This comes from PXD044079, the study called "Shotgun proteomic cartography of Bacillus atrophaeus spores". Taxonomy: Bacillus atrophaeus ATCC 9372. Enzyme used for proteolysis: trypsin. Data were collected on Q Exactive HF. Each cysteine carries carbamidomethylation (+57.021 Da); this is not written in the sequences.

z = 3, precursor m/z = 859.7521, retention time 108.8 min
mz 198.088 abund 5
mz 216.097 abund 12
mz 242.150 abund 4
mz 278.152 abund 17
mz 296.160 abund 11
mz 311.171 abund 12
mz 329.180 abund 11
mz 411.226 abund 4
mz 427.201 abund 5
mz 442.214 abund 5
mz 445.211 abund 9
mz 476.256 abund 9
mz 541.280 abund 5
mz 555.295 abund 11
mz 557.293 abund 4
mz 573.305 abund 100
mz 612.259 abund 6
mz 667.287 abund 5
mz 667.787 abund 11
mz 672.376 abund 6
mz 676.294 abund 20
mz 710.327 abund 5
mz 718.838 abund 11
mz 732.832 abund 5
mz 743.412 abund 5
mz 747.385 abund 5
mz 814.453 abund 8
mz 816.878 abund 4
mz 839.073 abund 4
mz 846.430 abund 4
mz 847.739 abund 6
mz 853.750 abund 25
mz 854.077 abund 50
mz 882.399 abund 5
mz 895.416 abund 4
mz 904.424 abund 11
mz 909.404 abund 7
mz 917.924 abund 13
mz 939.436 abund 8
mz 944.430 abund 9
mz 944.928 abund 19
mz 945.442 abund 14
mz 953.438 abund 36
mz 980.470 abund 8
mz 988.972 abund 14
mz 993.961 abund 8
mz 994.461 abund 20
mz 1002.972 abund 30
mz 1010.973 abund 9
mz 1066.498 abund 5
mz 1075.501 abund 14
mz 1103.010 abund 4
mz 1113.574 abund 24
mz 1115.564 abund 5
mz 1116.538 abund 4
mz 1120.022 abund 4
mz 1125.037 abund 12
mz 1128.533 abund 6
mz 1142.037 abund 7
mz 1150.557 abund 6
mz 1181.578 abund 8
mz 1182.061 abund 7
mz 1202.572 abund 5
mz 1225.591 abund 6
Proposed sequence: QSIVENVTQGEQIPAMAAVPPTMK plus a calcium ion in place of two protons (+37.947 Da), site not determined
Certainty: 90%
Protein: Oligopeptide ABC transporter (Binding lipoprotein) (BATR1942_03350, A0ABM5LUU7) | Organism: Bacillus atrophaeus | Precursor neutral mass: 2576.234 Da
Assigned peaks:
198.088: b2-H2O
216.097: b2
242.150: internal QI
278.152: y2
296.160: internal PPT
311.171: b3-H2O
329.180: b3
411.226: b4-NH3
427.201: internal PPTM
442.214: internal PAMAA
476.256: y4
541.280: internal PAMAAV
555.295: y5-H2O
557.293: b5
573.305: y5
672.376: y6
743.412: y7
814.453: y8
853.750: prec-H2O^3
854.077: prec-NH3^3
895.416: y17-H2O^2
904.424: y17^2
945.442: y18-NH3^2
1010.973: y19^2
1066.498: y20-H2O^2
1075.501: y20^2
1113.574: y11
1125.037: y21^2
1181.578: y22^2